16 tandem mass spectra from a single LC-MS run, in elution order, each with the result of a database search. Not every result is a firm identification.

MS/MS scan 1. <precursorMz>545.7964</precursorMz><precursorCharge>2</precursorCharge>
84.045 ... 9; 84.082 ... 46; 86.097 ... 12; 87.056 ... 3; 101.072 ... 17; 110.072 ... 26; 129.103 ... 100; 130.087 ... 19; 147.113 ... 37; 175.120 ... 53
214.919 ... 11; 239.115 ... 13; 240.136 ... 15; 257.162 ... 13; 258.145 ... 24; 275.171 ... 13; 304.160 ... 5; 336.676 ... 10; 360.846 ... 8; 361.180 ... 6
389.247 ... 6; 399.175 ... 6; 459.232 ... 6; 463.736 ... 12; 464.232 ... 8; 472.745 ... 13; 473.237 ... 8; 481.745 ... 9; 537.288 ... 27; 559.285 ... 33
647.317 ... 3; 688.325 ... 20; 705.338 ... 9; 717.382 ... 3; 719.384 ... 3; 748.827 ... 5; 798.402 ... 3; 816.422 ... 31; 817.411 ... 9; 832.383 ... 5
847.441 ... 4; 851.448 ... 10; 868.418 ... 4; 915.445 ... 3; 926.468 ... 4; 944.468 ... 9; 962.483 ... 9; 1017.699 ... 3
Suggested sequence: RSSLDEKQK
Assignment confidence: 80%
Matched peaks: 84.045 is immonium E-H2O; 84.082 is immonium K-NH3; 86.097 is immonium L/I; 101.072 is immonium Q; 129.103 is y1-H2O; 130.087 is y1-NH3; 147.113 is y1; 257.162 is y2-H2O; 258.145 is y2-NH3; 275.171 is y2; 459.232 is y8-NH3++; 463.736 is b8-H2O++; 464.232 is b8-NH3++; 472.745 is b8++; 537.288 is prec-NH3++; 559.285 is b5; 688.325 is b6; 798.402 is b7-H2O; 816.422 is b7; 847.441 is y7; 926.468 is b8-H2O; 944.468 is b8

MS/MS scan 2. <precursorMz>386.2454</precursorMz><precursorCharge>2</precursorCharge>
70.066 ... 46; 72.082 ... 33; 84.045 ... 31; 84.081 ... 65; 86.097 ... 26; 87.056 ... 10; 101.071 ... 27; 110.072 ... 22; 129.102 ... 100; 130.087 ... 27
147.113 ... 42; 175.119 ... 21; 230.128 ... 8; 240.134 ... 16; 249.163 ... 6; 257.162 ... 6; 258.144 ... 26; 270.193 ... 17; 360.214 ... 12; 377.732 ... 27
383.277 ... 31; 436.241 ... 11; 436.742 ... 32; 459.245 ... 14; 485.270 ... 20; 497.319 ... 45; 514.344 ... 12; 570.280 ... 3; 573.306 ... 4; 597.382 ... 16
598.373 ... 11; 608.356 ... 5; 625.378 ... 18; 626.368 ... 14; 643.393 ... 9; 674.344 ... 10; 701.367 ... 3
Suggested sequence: unidentified

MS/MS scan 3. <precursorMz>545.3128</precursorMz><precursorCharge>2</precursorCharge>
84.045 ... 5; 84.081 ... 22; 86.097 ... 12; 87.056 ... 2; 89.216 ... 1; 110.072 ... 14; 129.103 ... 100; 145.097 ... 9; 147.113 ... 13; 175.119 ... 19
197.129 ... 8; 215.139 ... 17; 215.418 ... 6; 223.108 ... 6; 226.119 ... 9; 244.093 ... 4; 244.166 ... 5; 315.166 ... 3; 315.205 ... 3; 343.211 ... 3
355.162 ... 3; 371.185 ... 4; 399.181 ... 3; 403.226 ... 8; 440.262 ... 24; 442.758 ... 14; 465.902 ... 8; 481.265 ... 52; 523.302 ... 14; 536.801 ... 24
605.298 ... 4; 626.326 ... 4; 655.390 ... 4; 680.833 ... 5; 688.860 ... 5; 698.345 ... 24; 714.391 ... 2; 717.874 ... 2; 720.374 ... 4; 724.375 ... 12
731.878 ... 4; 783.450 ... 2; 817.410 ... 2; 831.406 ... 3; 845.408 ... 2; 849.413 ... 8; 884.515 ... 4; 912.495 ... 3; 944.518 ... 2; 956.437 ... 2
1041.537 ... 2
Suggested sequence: no peptide assigned

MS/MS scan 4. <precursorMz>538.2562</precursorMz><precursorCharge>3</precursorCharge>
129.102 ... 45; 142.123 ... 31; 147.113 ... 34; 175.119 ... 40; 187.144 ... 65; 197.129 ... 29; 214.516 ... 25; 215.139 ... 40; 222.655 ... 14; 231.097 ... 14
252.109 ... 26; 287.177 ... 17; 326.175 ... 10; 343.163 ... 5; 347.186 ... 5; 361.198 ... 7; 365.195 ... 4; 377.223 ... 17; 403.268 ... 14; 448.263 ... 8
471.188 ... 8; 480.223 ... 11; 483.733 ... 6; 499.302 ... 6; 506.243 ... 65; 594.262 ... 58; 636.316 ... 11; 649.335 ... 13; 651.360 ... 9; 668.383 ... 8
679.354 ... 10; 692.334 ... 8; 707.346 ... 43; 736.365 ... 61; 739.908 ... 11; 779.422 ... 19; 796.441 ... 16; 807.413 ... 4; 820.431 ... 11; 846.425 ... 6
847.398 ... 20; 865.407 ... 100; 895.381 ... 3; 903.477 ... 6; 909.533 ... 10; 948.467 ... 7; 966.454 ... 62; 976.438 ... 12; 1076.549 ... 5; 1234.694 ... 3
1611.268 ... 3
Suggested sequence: no reliable match

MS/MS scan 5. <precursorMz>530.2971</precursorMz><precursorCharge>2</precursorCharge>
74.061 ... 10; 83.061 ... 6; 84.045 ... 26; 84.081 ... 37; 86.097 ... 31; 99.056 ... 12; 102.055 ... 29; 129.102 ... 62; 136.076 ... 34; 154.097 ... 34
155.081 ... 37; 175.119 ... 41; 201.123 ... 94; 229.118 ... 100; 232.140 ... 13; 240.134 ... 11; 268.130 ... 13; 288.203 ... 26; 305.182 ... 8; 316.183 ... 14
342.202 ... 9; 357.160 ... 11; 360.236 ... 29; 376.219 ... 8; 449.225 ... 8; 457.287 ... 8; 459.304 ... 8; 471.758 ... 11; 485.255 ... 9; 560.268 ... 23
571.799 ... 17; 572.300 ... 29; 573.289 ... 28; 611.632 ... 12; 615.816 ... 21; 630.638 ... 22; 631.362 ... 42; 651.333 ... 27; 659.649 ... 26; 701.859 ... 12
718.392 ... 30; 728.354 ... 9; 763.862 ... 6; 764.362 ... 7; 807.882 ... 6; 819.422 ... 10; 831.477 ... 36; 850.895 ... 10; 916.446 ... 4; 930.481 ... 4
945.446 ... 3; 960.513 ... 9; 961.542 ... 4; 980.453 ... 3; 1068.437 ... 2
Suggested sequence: VELSPMQKK
Assignment confidence: 65%
Matched peaks: 84.045 is immonium E-H2O; 84.081 is immonium K-NH3; 86.097 is immonium L/I; 102.055 is immonium E; 129.102 is y1-H2O; 201.123 is a2; 229.118 is b2; 316.183 is y5++; 342.202 is b3; 357.160 is int(PMQ); 471.758 is y8-H2O++; 485.255 is int(PMQK); 631.362 is y5; 718.392 is y6; 831.477 is y7; 960.513 is y8

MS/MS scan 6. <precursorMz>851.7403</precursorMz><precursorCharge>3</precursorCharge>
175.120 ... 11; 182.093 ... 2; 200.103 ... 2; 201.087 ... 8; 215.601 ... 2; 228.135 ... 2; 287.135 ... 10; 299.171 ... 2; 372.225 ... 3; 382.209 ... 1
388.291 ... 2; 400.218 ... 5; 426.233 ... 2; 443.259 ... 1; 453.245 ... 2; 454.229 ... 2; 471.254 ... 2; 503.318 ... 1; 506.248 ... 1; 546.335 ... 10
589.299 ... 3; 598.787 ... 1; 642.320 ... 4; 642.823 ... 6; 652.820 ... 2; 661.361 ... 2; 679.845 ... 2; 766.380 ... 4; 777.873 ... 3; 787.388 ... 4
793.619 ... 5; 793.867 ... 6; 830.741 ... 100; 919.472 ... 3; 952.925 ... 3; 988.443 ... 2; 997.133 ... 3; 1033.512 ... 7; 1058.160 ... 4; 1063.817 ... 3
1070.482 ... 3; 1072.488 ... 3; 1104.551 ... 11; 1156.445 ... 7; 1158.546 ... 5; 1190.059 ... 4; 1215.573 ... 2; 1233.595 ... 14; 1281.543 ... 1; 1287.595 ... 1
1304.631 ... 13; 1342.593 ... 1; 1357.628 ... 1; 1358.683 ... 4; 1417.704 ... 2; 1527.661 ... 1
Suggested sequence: not identified
A peptide near this m/z would explain some peaks: TANLAEANASEEDKIK [z=2] - 287.135 is b3; 388.291 is y3; 400.218 is b4; 471.254 is b5; 503.318 is y4; 919.472 is y8; 1033.512 is y9; 1072.488 is b11; 1104.551 is y10; 1233.595 is y11; 1304.631 is y12

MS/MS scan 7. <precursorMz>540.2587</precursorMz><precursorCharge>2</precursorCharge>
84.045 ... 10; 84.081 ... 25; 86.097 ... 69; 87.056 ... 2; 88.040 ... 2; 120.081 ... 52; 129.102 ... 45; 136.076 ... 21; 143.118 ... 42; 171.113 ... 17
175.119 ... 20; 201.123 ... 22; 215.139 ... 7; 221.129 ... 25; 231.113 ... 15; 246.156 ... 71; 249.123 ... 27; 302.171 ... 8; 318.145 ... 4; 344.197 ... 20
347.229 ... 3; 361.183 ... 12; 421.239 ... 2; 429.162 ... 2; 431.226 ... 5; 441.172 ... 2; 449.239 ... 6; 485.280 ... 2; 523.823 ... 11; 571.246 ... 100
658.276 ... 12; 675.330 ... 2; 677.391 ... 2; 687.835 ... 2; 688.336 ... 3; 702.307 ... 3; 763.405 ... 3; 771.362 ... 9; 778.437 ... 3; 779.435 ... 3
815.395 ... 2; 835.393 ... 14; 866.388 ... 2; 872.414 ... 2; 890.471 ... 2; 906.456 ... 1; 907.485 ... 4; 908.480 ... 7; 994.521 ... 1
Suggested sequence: unassigned

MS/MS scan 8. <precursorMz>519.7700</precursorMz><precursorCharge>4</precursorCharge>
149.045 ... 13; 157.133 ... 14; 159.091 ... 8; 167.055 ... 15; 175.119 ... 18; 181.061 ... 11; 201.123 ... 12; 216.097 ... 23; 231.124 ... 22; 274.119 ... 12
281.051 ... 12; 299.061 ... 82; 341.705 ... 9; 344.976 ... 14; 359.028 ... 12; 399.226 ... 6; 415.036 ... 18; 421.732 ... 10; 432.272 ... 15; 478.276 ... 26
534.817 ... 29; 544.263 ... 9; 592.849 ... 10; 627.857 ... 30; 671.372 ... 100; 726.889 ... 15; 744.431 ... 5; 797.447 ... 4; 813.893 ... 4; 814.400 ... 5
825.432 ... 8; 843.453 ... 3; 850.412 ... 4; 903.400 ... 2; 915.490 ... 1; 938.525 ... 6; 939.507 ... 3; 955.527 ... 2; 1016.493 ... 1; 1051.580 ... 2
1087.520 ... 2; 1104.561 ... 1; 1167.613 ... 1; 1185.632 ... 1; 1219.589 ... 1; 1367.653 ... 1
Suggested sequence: unknown

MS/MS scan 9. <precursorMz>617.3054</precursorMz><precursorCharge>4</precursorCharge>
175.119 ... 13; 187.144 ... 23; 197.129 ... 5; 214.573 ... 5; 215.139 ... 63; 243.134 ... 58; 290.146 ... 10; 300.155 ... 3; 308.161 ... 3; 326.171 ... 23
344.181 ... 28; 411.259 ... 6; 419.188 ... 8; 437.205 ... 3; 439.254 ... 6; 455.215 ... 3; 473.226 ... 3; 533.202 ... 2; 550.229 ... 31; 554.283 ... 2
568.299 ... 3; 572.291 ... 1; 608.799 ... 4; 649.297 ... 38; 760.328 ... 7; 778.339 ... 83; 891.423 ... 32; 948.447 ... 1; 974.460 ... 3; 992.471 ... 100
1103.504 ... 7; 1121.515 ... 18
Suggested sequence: not identified

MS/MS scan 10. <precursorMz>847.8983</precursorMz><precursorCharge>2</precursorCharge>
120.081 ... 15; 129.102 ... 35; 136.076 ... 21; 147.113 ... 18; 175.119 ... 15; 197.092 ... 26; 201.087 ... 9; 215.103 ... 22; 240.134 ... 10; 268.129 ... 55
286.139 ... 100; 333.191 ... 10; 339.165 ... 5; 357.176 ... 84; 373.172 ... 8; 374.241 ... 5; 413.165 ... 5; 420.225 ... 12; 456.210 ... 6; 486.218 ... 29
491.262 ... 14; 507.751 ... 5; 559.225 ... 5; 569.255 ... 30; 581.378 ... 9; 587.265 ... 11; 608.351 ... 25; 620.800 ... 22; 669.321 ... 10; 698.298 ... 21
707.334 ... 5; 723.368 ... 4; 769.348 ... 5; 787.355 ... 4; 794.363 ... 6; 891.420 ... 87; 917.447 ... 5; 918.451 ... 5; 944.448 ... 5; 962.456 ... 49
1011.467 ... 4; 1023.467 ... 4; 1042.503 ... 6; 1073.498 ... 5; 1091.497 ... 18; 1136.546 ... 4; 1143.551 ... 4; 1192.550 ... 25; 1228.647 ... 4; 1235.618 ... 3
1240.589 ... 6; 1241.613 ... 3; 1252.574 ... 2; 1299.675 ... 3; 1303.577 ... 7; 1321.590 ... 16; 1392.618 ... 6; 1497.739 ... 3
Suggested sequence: no peptide assigned

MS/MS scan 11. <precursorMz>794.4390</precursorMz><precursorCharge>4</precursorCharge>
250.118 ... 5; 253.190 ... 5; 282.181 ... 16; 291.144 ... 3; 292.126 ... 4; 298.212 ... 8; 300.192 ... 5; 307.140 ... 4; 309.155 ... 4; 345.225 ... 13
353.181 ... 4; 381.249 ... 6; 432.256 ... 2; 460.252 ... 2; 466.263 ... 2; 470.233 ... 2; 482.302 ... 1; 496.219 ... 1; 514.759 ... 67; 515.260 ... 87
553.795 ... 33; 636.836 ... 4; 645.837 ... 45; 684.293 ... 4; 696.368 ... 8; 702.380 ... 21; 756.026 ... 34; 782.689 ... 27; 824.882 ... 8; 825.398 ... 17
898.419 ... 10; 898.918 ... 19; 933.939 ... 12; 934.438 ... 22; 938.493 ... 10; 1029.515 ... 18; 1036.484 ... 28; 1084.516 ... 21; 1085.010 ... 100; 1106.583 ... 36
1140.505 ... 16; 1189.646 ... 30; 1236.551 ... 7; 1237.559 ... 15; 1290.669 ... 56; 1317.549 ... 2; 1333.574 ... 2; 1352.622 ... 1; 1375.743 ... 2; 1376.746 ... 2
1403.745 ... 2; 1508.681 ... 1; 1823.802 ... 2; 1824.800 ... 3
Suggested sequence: not identified
A peptide near this m/z would explain some peaks: LALPSPALEYTLGSR [z=2] - 298.212 is b3; 432.256 is y4; 696.368 is y6; 938.493 is y8; 1106.583 is y10; 1290.669 is y12; 1403.745 is y13

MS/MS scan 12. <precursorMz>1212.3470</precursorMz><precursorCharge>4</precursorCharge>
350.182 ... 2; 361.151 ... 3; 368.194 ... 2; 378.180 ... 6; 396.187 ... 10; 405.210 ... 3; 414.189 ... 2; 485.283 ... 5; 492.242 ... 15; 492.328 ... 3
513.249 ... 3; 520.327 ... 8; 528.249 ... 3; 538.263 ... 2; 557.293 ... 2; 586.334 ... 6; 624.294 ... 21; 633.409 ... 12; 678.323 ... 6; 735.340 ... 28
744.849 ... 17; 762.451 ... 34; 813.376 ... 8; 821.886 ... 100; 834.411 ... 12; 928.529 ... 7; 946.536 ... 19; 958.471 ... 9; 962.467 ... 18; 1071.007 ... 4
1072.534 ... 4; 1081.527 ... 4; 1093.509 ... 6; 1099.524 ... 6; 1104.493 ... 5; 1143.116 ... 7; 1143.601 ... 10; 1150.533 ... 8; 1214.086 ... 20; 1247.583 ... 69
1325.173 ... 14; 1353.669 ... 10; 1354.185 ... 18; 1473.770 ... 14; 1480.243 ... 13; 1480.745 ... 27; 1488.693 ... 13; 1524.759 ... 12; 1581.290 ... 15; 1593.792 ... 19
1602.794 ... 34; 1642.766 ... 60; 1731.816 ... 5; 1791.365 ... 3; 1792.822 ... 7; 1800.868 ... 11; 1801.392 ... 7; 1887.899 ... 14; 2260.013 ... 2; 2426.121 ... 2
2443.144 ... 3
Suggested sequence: no confident match

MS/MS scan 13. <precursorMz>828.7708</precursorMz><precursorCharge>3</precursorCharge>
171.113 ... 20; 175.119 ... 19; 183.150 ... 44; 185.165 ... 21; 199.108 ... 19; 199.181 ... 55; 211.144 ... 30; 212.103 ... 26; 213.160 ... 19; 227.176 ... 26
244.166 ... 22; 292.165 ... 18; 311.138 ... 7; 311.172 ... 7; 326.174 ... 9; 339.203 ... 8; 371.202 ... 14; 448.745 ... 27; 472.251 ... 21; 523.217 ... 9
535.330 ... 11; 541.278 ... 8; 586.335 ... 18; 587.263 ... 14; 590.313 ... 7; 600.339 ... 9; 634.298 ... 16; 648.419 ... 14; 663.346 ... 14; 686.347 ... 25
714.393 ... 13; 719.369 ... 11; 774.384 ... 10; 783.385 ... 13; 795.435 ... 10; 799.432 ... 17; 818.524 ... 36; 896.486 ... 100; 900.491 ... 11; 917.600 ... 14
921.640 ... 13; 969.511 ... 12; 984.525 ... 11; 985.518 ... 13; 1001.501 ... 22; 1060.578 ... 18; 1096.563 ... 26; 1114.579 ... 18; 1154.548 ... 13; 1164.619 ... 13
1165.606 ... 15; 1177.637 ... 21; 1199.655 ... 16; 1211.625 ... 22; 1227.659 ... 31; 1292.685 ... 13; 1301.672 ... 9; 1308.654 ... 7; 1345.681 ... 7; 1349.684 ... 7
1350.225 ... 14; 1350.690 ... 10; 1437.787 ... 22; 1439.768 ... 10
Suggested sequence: no reliable match

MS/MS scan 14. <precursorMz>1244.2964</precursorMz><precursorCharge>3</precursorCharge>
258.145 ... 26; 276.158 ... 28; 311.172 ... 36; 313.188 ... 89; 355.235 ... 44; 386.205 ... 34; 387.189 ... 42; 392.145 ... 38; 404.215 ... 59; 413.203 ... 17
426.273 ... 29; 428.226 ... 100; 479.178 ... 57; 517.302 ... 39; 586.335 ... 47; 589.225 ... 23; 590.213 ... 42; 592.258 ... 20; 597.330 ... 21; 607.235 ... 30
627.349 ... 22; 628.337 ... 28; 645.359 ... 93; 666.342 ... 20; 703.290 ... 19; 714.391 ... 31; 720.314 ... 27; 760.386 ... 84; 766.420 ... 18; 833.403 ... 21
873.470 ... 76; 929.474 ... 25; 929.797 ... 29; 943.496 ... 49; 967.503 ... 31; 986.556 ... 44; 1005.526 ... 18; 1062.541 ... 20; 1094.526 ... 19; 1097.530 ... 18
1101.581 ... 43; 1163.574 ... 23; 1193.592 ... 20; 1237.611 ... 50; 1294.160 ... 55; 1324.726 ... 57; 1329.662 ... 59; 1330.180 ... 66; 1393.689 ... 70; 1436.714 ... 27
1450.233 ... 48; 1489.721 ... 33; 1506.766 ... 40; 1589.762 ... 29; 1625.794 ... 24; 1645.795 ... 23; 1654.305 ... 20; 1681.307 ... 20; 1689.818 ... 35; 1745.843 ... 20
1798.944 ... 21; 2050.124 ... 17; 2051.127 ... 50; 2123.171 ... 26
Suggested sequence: no peptide assigned

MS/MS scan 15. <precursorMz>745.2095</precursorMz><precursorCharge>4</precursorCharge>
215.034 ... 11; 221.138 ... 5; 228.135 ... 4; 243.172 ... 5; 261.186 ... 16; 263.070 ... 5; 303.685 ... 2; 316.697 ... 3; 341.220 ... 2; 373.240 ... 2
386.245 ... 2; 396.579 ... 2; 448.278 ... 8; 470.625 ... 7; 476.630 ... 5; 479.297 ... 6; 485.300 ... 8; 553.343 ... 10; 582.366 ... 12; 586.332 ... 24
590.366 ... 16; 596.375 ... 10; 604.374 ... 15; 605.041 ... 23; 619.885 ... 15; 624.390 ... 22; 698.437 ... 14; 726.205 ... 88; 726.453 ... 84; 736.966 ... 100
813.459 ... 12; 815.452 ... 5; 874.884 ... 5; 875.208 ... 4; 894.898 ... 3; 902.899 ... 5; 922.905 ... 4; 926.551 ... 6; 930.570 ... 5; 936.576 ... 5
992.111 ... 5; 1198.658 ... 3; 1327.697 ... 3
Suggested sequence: not identified

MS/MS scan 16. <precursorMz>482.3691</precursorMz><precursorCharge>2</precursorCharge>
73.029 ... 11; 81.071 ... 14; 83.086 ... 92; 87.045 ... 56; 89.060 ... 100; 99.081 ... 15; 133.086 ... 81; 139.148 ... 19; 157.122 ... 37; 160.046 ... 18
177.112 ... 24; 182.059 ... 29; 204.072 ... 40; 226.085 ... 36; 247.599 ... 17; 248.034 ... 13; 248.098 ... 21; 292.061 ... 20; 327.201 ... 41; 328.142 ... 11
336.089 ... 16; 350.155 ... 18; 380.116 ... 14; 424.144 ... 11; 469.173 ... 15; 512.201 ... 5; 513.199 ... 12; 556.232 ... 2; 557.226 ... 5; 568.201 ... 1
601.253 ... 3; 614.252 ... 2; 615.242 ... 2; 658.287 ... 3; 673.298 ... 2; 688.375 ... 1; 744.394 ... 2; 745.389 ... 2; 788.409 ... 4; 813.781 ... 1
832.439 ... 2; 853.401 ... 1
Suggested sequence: unknown

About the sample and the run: Taxon: Mus musculus. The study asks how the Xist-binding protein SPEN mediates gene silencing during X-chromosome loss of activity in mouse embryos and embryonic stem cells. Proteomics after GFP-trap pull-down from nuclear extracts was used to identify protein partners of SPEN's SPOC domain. Sample conditions: material: nuclear extract; extract: GFP-trap immunoprecipitate. The digest was prepared with trypsin. Mass spectrometer Q Exactive HF-X, fragmentation HCD.